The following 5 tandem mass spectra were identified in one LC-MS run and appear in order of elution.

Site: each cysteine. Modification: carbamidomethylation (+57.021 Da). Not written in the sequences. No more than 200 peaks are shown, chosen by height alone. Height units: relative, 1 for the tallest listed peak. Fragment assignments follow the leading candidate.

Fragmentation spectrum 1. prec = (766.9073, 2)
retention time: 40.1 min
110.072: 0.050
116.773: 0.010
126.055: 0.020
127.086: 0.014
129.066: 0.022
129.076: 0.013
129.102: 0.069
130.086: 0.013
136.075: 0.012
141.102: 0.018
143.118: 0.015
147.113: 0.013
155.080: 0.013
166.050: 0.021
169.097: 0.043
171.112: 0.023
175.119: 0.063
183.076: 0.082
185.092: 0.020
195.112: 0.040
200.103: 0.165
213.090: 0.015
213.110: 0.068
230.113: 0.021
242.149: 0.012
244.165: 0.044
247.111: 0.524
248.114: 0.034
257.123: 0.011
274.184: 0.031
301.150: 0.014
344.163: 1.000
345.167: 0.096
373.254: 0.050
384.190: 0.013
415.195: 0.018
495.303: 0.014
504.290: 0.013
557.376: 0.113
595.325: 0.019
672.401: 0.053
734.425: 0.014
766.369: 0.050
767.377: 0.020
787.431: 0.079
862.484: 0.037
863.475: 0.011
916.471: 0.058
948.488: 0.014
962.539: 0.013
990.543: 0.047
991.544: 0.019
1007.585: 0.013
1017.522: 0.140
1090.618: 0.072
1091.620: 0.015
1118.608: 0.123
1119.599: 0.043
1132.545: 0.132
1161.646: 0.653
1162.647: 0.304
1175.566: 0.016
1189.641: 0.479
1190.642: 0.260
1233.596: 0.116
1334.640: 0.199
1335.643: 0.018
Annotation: y2 247.111, y3 344.163, y4 415.195, b2 171.112, b3 242.149, b5 495.303, b8 734.425, b9 862.484, b10 990.543, b11 1118.608, b12 1189.641, b12++ 595.325, a2 143.118, a12 1161.646, int. AP-CO 141.102, int. AP 169.097, int. PP 195.112, int. AQ 200.103, int. QQ 257.123, y2 isotope 248.114, y3 isotope 345.167, b10 isotope 991.544, a12 isotope 1162.647, b12 isotope 1190.642
Proposed peptide: GLAPRPAAQQQAPPM
Confidence: confident

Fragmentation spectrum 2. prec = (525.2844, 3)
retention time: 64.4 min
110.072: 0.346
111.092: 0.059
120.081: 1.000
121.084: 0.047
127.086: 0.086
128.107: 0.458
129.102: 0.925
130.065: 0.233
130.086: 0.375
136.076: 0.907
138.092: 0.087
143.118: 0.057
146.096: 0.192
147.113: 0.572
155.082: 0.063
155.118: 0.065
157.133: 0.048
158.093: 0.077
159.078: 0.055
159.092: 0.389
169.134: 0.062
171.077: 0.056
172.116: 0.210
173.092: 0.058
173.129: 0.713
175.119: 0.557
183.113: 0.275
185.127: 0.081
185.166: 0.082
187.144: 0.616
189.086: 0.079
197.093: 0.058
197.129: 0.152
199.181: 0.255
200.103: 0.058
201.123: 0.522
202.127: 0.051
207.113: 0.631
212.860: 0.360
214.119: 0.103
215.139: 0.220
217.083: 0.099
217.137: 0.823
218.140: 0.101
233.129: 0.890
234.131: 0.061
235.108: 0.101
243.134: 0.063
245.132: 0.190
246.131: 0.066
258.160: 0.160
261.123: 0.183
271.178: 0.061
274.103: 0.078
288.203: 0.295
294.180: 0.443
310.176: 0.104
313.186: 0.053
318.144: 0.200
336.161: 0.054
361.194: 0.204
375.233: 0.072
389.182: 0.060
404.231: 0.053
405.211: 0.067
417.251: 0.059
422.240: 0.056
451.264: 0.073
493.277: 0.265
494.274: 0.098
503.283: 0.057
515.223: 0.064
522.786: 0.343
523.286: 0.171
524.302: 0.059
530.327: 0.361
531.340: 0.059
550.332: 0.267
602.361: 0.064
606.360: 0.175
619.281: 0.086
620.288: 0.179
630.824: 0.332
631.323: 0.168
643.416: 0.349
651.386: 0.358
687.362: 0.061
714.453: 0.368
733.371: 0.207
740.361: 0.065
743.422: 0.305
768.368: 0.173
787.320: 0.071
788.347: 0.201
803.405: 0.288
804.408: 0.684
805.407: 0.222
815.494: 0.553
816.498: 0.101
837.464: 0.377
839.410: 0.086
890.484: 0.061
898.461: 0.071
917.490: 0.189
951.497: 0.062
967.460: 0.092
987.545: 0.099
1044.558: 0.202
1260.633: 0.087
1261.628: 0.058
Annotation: y1 147.113, y2 294.180, y3 422.240, y4 493.277, y5 606.360, y6 743.422, y7 890.484, y8 987.545, y8++ 494.274, y9 1044.558, y9++ 522.786, y11 1260.633, y11++ 630.824, y12++ 687.362, b2 201.123, y1-H2O 129.102, y1-NH3 130.086, y3-H2O 404.231, y3-NH3 405.211, b2-H2O 183.113, a2 173.129, int. SEG 274.103, int. IAQ 313.186, H immonium 110.072, F immonium 120.081, F immonium isotope 121.084, b2 isotope 202.127, y9++ isotope 523.286, y11++ isotope 631.323, y11 isotope 1261.628
Proposed peptide: VTLSEGPFHIAQFK
Confidence: confident

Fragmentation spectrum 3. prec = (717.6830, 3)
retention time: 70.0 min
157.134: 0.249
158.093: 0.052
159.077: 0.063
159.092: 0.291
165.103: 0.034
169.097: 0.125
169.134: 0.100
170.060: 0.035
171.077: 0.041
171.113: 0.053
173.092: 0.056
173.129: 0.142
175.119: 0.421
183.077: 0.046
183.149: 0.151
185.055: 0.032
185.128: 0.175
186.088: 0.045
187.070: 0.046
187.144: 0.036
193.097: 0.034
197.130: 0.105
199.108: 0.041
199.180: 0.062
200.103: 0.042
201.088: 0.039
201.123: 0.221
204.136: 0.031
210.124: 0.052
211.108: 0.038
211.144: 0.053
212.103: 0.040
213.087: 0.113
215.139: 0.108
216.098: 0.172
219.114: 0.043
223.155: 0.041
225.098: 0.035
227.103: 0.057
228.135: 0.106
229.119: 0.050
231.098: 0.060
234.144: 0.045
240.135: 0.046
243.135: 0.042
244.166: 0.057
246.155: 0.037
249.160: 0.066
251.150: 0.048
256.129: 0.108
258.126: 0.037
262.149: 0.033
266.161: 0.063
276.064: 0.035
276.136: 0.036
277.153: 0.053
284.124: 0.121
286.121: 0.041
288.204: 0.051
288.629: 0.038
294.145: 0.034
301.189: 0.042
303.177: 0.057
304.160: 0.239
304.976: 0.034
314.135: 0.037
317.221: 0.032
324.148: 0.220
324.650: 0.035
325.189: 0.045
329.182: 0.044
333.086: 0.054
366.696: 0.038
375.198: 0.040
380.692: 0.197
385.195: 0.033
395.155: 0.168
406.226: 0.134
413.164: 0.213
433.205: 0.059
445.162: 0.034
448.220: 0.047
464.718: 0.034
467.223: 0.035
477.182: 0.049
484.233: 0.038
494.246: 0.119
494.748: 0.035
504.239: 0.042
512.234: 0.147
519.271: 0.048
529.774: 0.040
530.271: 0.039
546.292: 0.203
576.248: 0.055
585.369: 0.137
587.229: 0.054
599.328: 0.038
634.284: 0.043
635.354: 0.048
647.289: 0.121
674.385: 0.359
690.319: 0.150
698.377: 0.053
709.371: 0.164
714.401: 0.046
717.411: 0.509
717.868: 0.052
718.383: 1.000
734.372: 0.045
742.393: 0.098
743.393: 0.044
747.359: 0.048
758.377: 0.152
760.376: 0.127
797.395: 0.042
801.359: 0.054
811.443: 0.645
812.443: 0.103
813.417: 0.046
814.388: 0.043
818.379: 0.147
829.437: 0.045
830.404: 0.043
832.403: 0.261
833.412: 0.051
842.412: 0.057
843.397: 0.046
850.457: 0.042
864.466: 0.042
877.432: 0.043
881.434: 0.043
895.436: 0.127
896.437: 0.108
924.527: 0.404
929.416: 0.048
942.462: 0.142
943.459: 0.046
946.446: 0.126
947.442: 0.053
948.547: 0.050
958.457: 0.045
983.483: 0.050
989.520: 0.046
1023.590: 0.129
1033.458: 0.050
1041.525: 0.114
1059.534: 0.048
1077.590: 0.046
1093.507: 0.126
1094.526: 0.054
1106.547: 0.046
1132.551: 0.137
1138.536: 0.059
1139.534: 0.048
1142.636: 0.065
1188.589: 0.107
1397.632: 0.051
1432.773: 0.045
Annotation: y1 175.119, y2 246.155, y3 375.198, y4 504.239, y5 690.319, y6 818.379, y7 946.446, y8 1093.507, b2 225.098, b4 477.182, b5 576.248, b5++ 288.629, b6 647.289, b6++ 324.148, b7 760.376, b7++ 380.692, b9++ 494.246, b10++ 529.774, y1-NH3 158.093, y6-NH3 801.359, y7-NH3 929.416, y7-H2O++ 464.718, b10-NH3 1041.525, b11-NH3 1188.589, W immonium 159.092, b6++ isotope 324.650, b9++ isotope 494.748, b10++ isotope 530.271, y7 isotope 947.442
Proposed peptide: HSDHVALLNAFQQWEEAR
Confidence: confident

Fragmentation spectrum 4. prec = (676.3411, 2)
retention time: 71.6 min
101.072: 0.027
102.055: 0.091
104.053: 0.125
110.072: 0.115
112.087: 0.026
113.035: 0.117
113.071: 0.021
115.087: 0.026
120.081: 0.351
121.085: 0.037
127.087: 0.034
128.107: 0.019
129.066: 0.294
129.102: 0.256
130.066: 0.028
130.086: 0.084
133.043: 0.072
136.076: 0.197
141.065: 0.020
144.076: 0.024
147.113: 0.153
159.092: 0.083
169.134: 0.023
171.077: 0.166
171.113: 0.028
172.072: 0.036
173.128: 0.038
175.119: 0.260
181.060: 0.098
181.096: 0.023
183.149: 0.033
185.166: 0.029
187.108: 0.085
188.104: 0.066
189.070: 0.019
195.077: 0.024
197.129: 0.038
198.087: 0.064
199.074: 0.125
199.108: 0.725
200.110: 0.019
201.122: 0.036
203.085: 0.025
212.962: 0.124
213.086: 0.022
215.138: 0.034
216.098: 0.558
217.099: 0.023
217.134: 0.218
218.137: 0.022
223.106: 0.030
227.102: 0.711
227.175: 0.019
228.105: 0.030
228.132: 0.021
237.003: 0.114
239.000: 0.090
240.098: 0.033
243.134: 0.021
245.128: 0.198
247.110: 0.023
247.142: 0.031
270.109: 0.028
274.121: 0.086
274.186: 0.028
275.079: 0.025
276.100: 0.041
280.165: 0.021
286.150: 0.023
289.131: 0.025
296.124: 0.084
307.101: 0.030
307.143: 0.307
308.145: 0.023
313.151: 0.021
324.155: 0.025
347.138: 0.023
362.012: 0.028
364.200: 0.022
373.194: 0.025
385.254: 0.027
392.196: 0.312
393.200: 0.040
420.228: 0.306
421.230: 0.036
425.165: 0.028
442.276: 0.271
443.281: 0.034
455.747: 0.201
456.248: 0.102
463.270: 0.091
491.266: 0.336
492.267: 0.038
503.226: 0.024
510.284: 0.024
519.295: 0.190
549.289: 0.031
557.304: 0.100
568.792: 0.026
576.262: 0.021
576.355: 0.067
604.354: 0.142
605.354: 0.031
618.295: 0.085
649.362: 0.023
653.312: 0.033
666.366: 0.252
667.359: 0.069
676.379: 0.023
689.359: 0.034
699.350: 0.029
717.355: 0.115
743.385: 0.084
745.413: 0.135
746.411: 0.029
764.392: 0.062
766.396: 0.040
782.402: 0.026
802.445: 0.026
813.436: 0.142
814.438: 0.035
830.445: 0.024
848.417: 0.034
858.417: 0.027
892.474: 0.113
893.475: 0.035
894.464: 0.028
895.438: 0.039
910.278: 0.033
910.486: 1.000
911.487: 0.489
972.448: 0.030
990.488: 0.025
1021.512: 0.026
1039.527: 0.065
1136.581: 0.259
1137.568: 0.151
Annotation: y1 147.113, y2 307.143, y3 420.228, y4 519.295, y5 666.366, y6 813.436, y7 910.486, y7++ 455.747, y8 1039.527, y9 1136.581, y9++ 568.792, b2 216.098, b3 313.151, y1-H2O 129.102, y1-NH3 130.086, y2-H2O 289.131, y8-H2O 1021.512, b2-H2O 198.087, b2-NH3 199.074, b3-NH3 296.124, b4-NH3 425.165, a2 188.104, int. PEP 324.155, int. PFF 392.196, int. PFFV 491.266, int. PFFVL 604.354, int. PEPFF 618.295, E immonium 102.055, F immonium 120.081, C(cam) immonium 133.043, F immonium isotope 121.085, b2 isotope 217.099, y2 isotope 308.145, int. PFF isotope 393.200, y3 isotope 421.230, y7++ isotope 456.248, int. PFFV isotope 492.267, int. PFFVL isotope 605.354, y6 isotope 814.438, y7 isotope 911.487
Proposed peptide: TNPEPFFVLCK
Confidence: confident

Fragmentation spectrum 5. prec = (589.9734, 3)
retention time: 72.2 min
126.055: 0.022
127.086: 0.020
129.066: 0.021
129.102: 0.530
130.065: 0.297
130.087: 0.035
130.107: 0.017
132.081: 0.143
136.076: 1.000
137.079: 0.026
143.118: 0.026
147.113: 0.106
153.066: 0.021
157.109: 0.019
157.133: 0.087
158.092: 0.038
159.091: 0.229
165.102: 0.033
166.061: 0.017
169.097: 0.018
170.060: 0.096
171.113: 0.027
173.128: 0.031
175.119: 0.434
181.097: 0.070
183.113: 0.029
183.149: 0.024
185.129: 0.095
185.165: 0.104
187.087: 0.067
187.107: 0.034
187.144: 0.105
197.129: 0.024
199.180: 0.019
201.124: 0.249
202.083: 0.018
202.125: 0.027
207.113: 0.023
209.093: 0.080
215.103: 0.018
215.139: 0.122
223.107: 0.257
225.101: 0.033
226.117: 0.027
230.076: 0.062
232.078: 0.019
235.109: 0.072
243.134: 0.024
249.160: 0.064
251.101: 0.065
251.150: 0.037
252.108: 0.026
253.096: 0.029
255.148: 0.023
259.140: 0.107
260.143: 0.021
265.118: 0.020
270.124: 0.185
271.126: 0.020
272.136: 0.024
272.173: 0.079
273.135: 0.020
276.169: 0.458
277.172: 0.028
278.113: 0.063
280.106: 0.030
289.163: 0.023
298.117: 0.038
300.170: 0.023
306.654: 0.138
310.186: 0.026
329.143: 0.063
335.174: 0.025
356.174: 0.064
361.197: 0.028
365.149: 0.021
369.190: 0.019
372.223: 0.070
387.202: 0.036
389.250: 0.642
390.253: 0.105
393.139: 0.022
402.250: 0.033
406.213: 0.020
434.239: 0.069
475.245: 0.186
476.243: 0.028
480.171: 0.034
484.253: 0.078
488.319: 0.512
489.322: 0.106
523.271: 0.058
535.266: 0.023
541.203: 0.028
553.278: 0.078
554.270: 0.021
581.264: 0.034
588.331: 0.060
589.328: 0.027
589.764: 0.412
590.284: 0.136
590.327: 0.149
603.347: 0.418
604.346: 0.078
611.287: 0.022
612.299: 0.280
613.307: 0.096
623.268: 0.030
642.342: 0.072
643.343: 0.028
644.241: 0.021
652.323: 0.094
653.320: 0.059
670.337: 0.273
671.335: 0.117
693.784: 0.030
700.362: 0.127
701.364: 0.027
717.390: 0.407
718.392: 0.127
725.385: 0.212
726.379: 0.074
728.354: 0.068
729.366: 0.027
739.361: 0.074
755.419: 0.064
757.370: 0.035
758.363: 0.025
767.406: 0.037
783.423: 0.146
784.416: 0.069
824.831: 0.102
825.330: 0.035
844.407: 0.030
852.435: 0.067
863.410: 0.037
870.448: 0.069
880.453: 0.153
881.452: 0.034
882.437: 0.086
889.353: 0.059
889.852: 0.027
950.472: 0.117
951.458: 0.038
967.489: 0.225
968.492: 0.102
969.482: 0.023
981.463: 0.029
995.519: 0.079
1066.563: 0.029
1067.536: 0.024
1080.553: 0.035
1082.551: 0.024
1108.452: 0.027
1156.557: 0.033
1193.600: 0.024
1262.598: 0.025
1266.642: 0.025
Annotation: y1 175.119, y2 276.169, y3 389.250, y4 488.319, y5 603.347, y6 717.390, y7 880.453, y8 967.489, y8++ 484.253, y10 1266.642, y1-H2O 157.109, y1-NH3 158.092, y2-NH3 259.140, y3-NH3 372.223, y6-NH3 700.362, y8-NH3 950.472, y8-H2O++ 475.245, b2-H2O 209.093, b5-H2O 670.337, b6-H2O 783.423, b6-NH3 784.416, b7-H2O 870.448, b10-H2O 1262.598, int. IS-CO 173.128, int. IS-H2O 183.113, int. DV-CO 187.107, int. LT-CO 187.144, int. LT-H2O 197.129, int. IS 201.124, int. ND-CO 202.083, int. DV 215.103, int. LT 215.139, int. SY-CO 223.107, int. ND 230.076, int. SY 251.101, int. YN 278.113, int. WI 300.170, int. NDV 329.143, int. SYN 365.149, int. WIS-H2O 369.190, int. WIS 387.202, int. YND 393.139, int. SYND 480.171, Y immonium 136.076, W immonium 159.091, Y immonium isotope 137.079, int. IS isotope 202.125, y2-NH3 isotope 260.143, y2 isotope 277.172, y3 isotope 390.253, y4 isotope 489.322, y5 isotope 604.346, b5-H2O isotope 671.335, y6-NH3 isotope 701.364, y6 isotope 718.392, y7 isotope 881.452, y8 isotope 968.492
Proposed peptide: EPFKWISYNDVLTR
Confidence: confident

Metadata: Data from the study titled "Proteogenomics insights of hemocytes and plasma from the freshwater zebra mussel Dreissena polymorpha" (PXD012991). Sample: Dreissena polymorpha. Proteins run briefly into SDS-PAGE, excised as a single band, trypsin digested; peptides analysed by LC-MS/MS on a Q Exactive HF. The proteins were cleaved with trypsin.